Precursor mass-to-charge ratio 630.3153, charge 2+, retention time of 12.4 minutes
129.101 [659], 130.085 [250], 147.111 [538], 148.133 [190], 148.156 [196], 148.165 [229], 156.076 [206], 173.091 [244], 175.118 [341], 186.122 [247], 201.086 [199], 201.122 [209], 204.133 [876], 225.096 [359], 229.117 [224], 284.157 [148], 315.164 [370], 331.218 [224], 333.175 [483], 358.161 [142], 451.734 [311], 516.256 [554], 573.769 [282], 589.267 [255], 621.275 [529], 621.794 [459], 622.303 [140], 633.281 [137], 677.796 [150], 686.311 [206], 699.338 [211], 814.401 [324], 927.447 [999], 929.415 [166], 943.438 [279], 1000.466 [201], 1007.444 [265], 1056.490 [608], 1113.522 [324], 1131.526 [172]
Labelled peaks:
129.101 y1-18
130.085 y1-17
147.111 y1
186.122 y2-18
201.122 a2
204.133 y2
229.117 b2
315.164 y3-18
333.175 y3
358.161 b3
451.734 y8(2+)
516.256 y9(2+)
573.769 y10(2+)
621.794 precursor-17(2+)
633.281 y6
927.447 b8
1056.490 b9
Peptide matches:
#1 LDELRGQDEGK - 99%
Modifications: none; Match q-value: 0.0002; From protein: Surfeit locus protein 6 (SURF6, O75683); Organism: Homo sapiens; Precursor neutral mass: 1258.616 Da

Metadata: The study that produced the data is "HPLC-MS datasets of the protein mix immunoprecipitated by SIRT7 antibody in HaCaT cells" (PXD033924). The biological material was derived from Homo sapiens. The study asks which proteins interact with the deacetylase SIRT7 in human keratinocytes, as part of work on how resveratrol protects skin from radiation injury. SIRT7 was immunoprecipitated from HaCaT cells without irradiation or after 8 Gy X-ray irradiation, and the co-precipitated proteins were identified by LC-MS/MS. Recorded for this sample: strain: HaCaT; material: keratinocyte cell lysate; medium: DMEM with 10% fetal bovine serum. Enzymatic digestion was performed using trypsin. The instrument was Orbitrap Fusion, and the fragmentation method was HCD.